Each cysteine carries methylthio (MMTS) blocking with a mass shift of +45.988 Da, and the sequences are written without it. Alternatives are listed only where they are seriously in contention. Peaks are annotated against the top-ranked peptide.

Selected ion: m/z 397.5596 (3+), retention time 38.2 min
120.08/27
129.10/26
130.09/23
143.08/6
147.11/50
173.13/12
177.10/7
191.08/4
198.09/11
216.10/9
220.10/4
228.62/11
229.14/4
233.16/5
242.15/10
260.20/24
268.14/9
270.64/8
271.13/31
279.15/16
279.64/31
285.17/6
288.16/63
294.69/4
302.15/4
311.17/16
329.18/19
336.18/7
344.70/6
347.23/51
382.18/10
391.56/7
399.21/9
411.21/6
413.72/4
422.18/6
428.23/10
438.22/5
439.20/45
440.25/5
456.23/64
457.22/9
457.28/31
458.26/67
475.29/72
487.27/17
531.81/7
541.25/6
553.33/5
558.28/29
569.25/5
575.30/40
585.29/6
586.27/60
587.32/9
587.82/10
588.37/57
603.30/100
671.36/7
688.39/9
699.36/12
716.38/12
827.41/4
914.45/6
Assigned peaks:
| m/z | ion |
|---|---|
| 147.11 | y1 +K |
| 260.20 | y2 +L |
| 347.23 | y3 +S |
| 475.29 | y4 +Q |
| 588.37 | y5 +I |
| 294.69 | y5^2 |
| 531.81 | y9^2 |
| 285.17 | b2 +QR |
| 399.21 | b3 +N |
| 456.23 | b4 +G |
| 228.62 | b4^2 |
| 603.30 | b5 +F |
| 302.15 | b5^2 |
| 716.38 | b6 +I |
| 129.10 | y1-H2O |
| 130.09 | y1-NH3 |
| 457.28 | y4-H2O |
| 458.26 | y4-NH3 |
| 229.14 | y4-H2O^2 |
| 268.14 | b2-NH3 |
| 382.18 | b3-NH3 |
| 438.22 | b4-H2O |
| 439.20 | b4-NH3 |
| 220.10 | b4-NH3^2 |
| 585.29 | b5-H2O |
| 586.27 | b5-NH3 |
| 699.36 | b6-NH3 |
| 827.41 | b7-NH3 |
| 413.72 | b7-H2O^2 |
| 914.45 | b8-NH3 |
| 428.23 | a4 |
| 575.30 | a5 |
| 688.39 | a6 |
| 391.56 | parent-H2O^3 |
| 198.09 | internal-QS-H2O |
| 216.10 | internal-QS |
| 242.15 | internal-IQ |
| 311.17 | internal-IQS-H2O |
| 329.18 | internal-IQS |
| 120.08 | Imm-F |
Candidate peptides:
1) QRNGFIQSLK (confidence 99%)
Mods: none
Molecular formula: C52H87N17O15
Protein's organism: Staphylococcus aureus
Residues the ladder does not order: none

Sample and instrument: The digestion used trypsin. Ion dissociation was performed by HCD.